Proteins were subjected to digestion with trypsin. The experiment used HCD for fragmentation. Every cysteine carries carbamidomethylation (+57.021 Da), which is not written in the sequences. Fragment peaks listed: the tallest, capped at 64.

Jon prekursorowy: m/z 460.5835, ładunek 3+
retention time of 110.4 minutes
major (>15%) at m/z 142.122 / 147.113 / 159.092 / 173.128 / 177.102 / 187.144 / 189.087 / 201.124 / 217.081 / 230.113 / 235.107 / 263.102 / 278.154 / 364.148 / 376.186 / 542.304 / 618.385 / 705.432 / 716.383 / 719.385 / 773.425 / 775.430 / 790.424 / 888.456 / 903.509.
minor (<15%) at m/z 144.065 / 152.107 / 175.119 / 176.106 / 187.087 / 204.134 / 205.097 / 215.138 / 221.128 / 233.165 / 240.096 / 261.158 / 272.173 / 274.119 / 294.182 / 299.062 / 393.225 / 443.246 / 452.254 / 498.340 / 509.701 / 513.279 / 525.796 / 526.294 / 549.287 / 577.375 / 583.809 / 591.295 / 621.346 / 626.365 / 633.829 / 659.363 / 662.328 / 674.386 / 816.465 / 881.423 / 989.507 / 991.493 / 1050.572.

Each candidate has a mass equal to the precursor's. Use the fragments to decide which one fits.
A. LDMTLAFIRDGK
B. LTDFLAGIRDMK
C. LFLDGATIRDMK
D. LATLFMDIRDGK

Candidate B. Matched fragment ions of the b and y series: 3 for A, 11 for B, 5 for C and 3 for D.

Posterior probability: 0.99
Peaks accounted for: y1 (147.113), a2 (187.144), b2 (215.138), y2 (278.154), TDF internal (364.148), DFL internal (376.186), y8-H2O 2+ (443.246), y8 2+ (452.254), y9 2+ (525.796), y4 (549.287), y11 2+ (633.829), y6 (719.385), y7 (790.424), y8 (903.509), y9 (1050.572)